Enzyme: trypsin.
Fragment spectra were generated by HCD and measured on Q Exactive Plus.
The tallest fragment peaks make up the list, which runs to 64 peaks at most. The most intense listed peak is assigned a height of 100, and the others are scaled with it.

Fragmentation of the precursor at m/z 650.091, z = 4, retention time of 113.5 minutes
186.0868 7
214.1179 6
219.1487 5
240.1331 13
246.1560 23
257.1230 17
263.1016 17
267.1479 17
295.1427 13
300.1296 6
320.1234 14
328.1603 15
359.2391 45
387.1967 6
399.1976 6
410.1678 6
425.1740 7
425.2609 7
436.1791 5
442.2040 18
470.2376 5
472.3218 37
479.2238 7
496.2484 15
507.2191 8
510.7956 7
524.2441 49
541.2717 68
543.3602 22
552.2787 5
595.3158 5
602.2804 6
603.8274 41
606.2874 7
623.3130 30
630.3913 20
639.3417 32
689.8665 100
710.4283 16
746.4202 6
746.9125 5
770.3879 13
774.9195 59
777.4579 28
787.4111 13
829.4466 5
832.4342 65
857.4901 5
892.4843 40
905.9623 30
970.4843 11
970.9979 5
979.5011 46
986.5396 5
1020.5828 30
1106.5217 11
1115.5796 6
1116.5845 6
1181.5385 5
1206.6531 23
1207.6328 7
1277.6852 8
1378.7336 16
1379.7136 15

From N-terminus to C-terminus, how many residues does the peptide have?
It contains 25 residues.

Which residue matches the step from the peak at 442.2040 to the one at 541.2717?
The gap equals 99.0677 and corresponds to valine (V), which has a residue mass of 99.0684.

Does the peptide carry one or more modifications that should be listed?
No, there is none to report.

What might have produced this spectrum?
AANANVVFFDGITAGEKDFSALIAR 99%

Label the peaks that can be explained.
186.0868: internal AN
214.1179: internal NV
246.1560: y2
257.1230: b3
263.1016: internal FD
267.1479: internal FF-CO
295.1427: internal FF
300.1296: internal NAN
320.1234: internal FDG
328.1603: b4
359.2391: y3
399.1976: internal NANV
410.1678: internal FFD
425.1740: b5-NH3
442.2040: b5
472.3218: y4
510.7956: y9++
524.2441: b6-NH3
541.2717: b6
543.3602: y5
595.3158: y11-NH3++
603.8274: y11++
623.3130: b7-NH3
630.3913: y6
639.3417: y12++
689.8665: y13++
746.4202: y14++
770.3879: b8-NH3
774.9195: y15++
777.4579: y7
787.4111: b8
832.4342: y16++
892.4843: y8
905.9623: y17++
970.4843: y18-H2O++
970.9979: y18-NH3++
979.5011: y18++
1020.5828: y9
1106.5217: b11
1206.6531: y11
1277.6852: y12
1378.7336: y13

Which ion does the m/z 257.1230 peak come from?
m/z 257.1230 = b3; the first 3 residues (AAN), charge 1+.